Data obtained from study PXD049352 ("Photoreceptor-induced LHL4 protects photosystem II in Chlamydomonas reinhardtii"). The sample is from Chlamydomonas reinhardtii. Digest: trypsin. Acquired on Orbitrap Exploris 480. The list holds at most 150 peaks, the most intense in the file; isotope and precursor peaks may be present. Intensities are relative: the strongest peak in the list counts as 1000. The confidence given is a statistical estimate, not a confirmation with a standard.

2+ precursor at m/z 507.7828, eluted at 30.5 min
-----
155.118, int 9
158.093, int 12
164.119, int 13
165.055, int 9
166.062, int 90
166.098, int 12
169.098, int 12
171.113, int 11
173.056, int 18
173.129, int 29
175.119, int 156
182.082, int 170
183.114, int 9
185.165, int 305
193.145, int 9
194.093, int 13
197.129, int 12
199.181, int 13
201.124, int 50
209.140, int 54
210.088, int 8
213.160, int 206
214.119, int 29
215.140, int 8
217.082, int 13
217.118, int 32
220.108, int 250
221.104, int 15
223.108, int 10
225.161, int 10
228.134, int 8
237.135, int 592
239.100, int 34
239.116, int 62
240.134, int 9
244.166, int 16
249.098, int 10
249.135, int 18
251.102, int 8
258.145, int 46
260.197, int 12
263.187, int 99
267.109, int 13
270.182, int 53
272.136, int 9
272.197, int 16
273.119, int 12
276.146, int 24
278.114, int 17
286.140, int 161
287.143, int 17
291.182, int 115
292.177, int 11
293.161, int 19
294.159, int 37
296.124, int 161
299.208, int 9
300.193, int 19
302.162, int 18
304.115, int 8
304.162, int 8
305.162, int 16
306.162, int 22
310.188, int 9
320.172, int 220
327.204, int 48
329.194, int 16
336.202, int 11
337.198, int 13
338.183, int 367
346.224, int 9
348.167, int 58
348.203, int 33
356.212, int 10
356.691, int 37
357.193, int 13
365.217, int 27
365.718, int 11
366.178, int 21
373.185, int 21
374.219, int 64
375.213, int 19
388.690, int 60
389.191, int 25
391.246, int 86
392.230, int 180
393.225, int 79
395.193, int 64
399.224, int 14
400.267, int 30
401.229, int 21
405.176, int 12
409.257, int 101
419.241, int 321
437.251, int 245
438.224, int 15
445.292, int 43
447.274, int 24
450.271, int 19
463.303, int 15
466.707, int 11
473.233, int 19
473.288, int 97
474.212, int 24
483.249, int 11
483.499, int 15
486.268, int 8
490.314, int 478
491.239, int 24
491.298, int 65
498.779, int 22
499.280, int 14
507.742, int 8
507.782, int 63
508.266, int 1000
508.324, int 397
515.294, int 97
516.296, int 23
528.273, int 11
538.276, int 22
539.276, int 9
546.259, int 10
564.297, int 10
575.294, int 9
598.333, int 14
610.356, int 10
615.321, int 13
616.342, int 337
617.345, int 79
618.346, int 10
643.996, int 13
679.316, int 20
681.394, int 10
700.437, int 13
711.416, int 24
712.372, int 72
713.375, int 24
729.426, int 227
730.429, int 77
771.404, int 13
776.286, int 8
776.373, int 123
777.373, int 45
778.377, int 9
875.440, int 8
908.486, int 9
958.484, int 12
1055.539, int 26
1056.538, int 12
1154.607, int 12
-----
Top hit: DGLLTDRPK
Confidence: 90%
Runners-up: n/a
Modifications: none | Calculated mass: 1013.5506 Da | Explained intensity: 15% | Backbone bonds with an ion: 7 of 8 | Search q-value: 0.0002 | Protein: RCK N-terminal domain-containing protein (CHLRE_04g220200v5, A0A2K3DU70) | Observed mass: 1013.551 Da | Stretches of unproven order: P8-K9
Identified fragments: y2 at 244.17, y3 at 400.27, y4 at 515.29, y5 at 616.34, y6 at 729.43, y6(2+) at 365.22, y8(2+) at 450.27, b2 at 173.06, b3 at 286.14, b4 at 399.22, b7 at 771.40, y5-H2O at 598.33, y6-H2O at 711.42, y6-H2O(2+) at 356.21, a3 at 258.15, prec-H2O(2+) at 498.78, prec(2+) at 507.78, b3 isotope at 287.14, y6(2+) isotope at 365.72, prec-H2O(2+) isotope at 499.28, y4 isotope at 516.30, y5 isotope at 617.35, y5 2nd isotope at 618.35, y6 isotope at 730.43